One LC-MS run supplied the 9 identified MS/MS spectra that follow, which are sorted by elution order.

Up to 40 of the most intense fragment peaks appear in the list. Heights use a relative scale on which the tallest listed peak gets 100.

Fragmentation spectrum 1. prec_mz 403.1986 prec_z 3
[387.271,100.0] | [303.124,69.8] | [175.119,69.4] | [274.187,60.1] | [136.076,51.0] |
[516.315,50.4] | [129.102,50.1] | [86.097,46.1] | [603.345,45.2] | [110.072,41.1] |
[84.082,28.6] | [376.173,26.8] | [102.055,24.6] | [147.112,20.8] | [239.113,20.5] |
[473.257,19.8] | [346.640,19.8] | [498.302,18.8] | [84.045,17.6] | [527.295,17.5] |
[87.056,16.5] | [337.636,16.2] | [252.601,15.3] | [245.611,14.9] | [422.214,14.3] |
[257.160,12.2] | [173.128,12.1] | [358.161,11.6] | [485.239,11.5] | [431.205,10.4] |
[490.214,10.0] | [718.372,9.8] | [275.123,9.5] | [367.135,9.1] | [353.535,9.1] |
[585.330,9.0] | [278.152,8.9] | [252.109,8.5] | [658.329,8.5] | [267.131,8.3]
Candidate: THHNDSELVR - 99%
Protein match: GMP synthase (glutamine-hydrolyzing) (A0A7M7QSJ6)
Position in protein: 427-436
Residues whose order the peaks leave open: T1-H2
Peak labels: y1 +R (175.12) | y2 +V (274.19) | y3 +L (387.27) | y4 +E (516.32) | y5 +S (603.35) | y6 +D (718.37) | y8^2 +HN (485.24) | b2 +TH (239.11) | b3 +H (376.17) | b4 +N (490.21) | b4^2 (245.61) | b5^2 +D (303.12) | b6^2 +S (346.64) | y2-17 (257.16) | y4-18 (498.30) | y5-18 (585.33) | b3-18 (358.16) | b6-18^2 (337.64) | internal HN (252.11) | internal HH (275.12) | internal HND (367.14) | imm(E-18) (84.05) | imm(L/I) (86.10) | imm(N) (87.06) | imm(E) (102.06) | imm(H) (110.07)

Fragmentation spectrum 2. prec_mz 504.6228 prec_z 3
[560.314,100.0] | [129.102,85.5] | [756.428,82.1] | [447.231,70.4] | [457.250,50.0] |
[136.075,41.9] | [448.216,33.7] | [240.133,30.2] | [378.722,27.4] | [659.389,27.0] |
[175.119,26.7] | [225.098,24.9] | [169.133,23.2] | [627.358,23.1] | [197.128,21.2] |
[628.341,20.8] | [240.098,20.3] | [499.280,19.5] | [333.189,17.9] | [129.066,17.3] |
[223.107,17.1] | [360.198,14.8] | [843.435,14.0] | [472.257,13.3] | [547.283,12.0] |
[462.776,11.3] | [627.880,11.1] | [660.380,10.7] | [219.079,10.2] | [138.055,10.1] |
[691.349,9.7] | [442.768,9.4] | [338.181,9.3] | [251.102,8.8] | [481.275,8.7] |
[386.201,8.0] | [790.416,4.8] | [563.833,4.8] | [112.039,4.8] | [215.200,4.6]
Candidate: [Acetyl]-SQKIEKPVLSGQR - 99%
Protein match: W2 domain-containing protein (100115368, A0A7M7LUF7)
Position in protein: 2-14
Residues whose order the peaks leave open: S1-Q2, G11-Q12
Peak labels: y1 +R (175.12) | y3 +GQ (360.20) | y4 +S (447.23) | y5 +L (560.31) | y6 +V (659.39) | y8^2 +KP (442.77) | y10^2 +IE (563.83) | y11^2 +K (627.88) | b3 +[Acetyl]-SQK (386.20) | b4 +I (499.28) | b5 +E (628.34) | b6 +K (756.43) | b6^2 (378.72) | b2-18 (240.10) | b4-18 (481.28) | b12-18^2 (660.38) | internal PV-28 (169.13) | internal PV (197.13)

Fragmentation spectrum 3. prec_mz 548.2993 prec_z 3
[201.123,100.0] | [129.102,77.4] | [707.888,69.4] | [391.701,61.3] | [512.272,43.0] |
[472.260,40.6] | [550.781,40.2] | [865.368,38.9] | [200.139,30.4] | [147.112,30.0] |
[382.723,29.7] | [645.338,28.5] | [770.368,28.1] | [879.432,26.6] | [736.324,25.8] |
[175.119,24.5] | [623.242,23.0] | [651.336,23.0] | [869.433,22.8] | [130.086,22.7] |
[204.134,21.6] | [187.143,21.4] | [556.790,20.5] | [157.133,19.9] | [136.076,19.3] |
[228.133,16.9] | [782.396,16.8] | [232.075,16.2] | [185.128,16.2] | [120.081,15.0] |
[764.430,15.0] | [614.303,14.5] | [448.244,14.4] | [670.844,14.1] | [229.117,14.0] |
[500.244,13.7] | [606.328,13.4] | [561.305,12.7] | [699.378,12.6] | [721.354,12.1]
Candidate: DLPYRPHPHNLVGK - 99%
Residues whose order the peaks leave open: D1-L2, P3-R5, P6-H7, P8-N10
Peak labels: y1 +K (147.11) | y2 +G (204.13) | y7 (764.43) | y7^2 (382.72) | y12^2 (707.89) | y12^3 (472.26) | b2 +DL (229.12) | b5 +PYR (645.34) | b7 +PH (879.43) | b10^2 +PHN (614.30) | b11^2 +L (670.84) | y1-18 (129.10) | y1-17 (130.09) | y12-17^2 (699.38) | a2 (201.12) | internal PYRPH (651.34) | imm(Y) (136.08)

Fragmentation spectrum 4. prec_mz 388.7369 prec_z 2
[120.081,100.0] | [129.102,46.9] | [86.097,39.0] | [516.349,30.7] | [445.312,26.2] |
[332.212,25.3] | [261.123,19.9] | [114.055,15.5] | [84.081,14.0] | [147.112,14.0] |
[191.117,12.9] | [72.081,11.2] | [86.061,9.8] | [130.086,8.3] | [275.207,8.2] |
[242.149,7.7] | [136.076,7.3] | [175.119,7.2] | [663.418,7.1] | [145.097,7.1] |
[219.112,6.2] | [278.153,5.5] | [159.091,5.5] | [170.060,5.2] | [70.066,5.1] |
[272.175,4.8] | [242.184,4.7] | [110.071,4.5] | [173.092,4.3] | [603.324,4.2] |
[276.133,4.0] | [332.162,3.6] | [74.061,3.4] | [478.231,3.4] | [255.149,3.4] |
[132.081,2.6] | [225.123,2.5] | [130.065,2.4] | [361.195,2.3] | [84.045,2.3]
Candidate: [Acetyl]-AFAGLKK - 99%
Residues whose order the peaks leave open: G4-L5
Peak labels: y1 +K (147.11) | y2 +K (275.21) | y4 +GL (445.31) | y5 +A (516.35) | y6 +F (663.42) | y6^2 (332.21) | b1 +[Acetyl]-A (114.06) | b2 +F (261.12) | b3 +A (332.16) | y1-18 (129.10) | y1-17 (130.09) | a1 (86.06) | internal FA-28 (191.12) | internal FA (219.11) | internal AGL (242.15) | internal LK (242.18) | internal FAG (276.13) | imm(K-17) (84.08) | imm(L/I) (86.10) | imm(F) (120.08)

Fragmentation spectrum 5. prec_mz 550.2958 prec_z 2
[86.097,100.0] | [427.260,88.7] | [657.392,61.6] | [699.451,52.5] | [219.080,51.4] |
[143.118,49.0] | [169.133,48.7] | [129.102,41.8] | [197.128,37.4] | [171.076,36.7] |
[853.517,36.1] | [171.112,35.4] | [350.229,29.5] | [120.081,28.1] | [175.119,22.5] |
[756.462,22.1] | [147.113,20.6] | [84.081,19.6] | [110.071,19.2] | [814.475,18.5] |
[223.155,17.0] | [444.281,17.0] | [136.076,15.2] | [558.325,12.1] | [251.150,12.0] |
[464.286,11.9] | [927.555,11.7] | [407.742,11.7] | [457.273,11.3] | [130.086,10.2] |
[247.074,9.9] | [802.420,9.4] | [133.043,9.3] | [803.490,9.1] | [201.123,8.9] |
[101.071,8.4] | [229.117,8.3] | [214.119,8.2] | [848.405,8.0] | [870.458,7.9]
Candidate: DMPVVNPTVK - 99%
Residues whose order the peaks leave open: D1-M2, P7-V9
Peak labels: y1 +K (147.11) | y4 +PTV (444.28) | y5 +N (558.33) | y6 +V (657.39) | y7 +V (756.46) | y8 +P (853.52) | y8^2 (427.26) | b2 +DM (247.07) | y1-18 (129.10) | y1-17 (130.09) | a2 (219.08) | imm(K-17) (84.08)

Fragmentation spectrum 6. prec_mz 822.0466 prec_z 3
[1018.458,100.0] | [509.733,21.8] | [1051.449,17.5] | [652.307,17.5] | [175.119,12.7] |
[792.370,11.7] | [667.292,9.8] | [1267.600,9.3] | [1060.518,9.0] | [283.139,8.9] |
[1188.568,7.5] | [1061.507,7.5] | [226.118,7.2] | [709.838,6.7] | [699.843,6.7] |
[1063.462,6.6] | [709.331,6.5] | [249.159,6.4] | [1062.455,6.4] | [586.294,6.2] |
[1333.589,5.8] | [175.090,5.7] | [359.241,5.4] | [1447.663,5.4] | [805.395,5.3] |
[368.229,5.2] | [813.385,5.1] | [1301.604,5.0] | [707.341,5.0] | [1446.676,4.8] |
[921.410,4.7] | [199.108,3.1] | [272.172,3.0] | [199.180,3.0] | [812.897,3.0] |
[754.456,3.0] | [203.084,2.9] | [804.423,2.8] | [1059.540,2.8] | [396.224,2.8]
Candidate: AMEGQKQDYPQGIPEC[Carbamidomethyl]GTDALR - 90%
Residues whose order the peaks leave open: A1-M2, E3-Y9, P10-Q11, C16-D19, A20-L21
Peak labels: y1 +R (175.12) | y3 +AL (359.24) | y7 (792.37) | y8 +E (921.41) | y9 +P (1018.46) | y9^2 (509.73) | y11 +GI (1188.57) | y13^2 +PQ (707.34) | b2 +AM (203.08) | b9 (1051.45) | b12 +PQG (1333.59) | b12^2 (667.29) | b13 +I (1446.68) | a2 (175.09) | internal PQ (226.12) | internal PQG (283.14) | internal PQGI (396.22)

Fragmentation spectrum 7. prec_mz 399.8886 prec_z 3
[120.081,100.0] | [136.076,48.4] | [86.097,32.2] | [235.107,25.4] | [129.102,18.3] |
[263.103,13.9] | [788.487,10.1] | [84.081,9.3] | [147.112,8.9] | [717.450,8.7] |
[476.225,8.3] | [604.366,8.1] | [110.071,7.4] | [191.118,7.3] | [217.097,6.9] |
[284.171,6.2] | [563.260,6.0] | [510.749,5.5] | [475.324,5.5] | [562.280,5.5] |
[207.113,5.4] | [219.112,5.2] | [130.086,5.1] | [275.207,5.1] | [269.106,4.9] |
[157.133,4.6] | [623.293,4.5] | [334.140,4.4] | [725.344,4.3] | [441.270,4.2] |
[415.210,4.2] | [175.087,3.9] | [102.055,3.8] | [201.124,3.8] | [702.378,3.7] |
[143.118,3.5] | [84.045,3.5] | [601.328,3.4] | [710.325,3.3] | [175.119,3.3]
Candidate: FDFALESLKK - 99%
Protein match: Serpin domain-containing protein (A0A7M6UNT5)
Position in protein: 49-58
Residues whose order the peaks leave open: F1-D2, S7-L8
Peak labels: y1 +K (147.11) | y2 +K (275.21) | y4 +SL (475.32) | y5 +E (604.37) | y6 +L (717.45) | y7 +A (788.49) | b2 +FD (263.10) | y1-18 (129.10) | y1-17 (130.09) | a2 (235.11) | internal FA-28 (191.12) | internal SL (201.12) | internal FA (219.11) | internal DFA (334.14) | imm(E-18) (84.05) | imm(K-17) (84.08) | imm(L/I) (86.10) | imm(E) (102.06) | imm(F) (120.08)

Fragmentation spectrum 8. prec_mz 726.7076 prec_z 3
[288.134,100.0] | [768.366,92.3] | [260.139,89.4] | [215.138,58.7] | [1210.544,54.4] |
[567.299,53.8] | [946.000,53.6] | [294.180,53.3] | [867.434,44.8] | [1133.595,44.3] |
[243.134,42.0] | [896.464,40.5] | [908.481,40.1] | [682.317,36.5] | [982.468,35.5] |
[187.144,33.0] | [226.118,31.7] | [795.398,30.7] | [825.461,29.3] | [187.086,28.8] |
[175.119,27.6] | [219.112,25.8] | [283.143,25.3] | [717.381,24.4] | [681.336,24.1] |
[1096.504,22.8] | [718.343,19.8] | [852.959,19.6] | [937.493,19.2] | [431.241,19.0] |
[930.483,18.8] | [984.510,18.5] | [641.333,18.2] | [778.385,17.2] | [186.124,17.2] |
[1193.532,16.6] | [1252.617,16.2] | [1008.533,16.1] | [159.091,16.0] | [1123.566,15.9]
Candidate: TWVNGQLKQDGNTSELIFK - 90%
Protein match: Fumarylacetoacetase-like C-terminal domain-containing protein (A0A7M7LK11)
Position in protein: 250-268
Residues whose order the peaks leave open: T1-W2, N4-Q9, G11-I17, F18-K19
Peak labels: y2 +FK (294.18) | y9 (1008.53) | y10 +D (1123.57) | y16^2 (896.46) | y17^2 +V (946.00) | b2 +TW (288.13) | y17-17^2 (937.49) | a2 (260.14) | imm(W) (159.09)
Probable co-eluting peptide: AFTPQLIDTYQR/2 at m/z 726.88, with y1 (175.12) | b2 (219.11) | y5 (682.32) | y6 (795.40) | y7 (908.48) | y9 (1133.60)

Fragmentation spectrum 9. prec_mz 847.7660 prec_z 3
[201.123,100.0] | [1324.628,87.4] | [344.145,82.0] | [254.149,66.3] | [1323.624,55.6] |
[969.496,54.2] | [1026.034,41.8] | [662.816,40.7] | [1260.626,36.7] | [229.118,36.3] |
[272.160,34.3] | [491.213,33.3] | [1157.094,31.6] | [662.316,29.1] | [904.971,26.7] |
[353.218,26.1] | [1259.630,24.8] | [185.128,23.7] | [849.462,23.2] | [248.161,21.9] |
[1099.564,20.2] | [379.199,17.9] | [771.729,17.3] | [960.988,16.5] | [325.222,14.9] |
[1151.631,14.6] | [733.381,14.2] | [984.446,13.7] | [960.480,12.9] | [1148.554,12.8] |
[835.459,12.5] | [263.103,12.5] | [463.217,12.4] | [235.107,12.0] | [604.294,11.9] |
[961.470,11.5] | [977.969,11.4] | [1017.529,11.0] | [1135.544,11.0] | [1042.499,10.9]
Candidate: DIDFLEDSKAQQSTKLETIMTK - 90%
Protein match: Inosine-5'-monophosphate dehydrogenase (A0A7M7T9R4)
Position in protein: 166-187
Residues whose order the peaks leave open: D1-I2, D7-Q12, S13-K15, L16-I19, T21-K22
Peak labels: y2 +TK (248.16) | y3 +M (379.20) | y7 (835.46) | y10 +STK (1151.63) | y16^2 (904.97) | y17^2 +E (969.50) | y18^2 +L (1026.03) | y19^2 +F (1099.56) | y19^3 (733.38) | y20^2 +D (1157.09) | y20^3 (771.73) | b2 +DI (229.12) | b3 +D (344.15) | b4 +F (491.21) | b5 +L (604.29) | y17-18^2 (960.48) | y17-17^2 (960.99) | y18-17^2 (1017.53) | a2 (201.12) | a4 (463.22) | internal DF-28 (235.11) | internal DF (263.10)

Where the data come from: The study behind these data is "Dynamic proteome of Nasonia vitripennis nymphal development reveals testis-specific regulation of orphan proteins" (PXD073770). Derived from Nasonia vitripennis. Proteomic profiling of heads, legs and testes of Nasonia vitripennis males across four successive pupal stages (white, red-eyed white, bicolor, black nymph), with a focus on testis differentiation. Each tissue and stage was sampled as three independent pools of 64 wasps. Protein digestion was performed with trypsin. Instrument for these spectra: Q Exactive HF.